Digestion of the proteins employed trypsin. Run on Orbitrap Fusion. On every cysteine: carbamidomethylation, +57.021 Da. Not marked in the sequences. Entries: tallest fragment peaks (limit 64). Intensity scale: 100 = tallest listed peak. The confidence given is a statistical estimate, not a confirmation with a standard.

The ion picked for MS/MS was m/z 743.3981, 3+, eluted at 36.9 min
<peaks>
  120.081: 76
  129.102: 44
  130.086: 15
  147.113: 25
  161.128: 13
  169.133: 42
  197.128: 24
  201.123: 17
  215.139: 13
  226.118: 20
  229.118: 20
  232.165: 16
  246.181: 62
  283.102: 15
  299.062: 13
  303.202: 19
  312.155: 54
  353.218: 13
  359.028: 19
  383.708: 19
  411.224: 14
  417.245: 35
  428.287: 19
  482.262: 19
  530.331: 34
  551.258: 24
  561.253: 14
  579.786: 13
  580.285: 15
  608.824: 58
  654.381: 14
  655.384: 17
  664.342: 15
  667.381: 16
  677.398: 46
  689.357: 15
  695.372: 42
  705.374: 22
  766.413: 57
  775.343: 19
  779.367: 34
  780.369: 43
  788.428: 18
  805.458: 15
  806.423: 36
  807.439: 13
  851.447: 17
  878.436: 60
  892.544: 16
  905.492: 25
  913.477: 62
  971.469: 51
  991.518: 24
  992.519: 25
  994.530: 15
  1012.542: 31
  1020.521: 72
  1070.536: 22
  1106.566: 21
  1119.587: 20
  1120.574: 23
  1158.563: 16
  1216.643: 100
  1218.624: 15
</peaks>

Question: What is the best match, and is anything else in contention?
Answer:
1. [Gln->pyro-Glu]-QLKENVAFVPVDVTSEKDVK (99%)

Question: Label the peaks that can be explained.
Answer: 147.113 y1; 246.181 y2; 705.374 y6; 806.423 y7; 905.492 y8; 1020.521 y9; 1119.587 y10; 1216.643 y11; 608.824 y11++; 353.218 b3; 482.262 b4; 695.372 b6; 766.413 b7; 383.708 b7++; 913.477 b8; 1012.542 b9; 129.102 y1-H2O; 130.086 y1-NH3; 994.530 b9-H2O; 197.128 a2; 667.381 a6; 201.123 int(VT); 312.155 int(PVD); 411.224 int(VPVD); 120.081 imm F

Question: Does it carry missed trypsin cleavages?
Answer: 2 skipped, after K3 and K17.

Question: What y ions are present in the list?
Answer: y1, y2, y6, y7, y8, y9, y10 and y11.

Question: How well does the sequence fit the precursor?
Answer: The theoretical m/z is 743.3985, which gives an error of -0.5 ppm.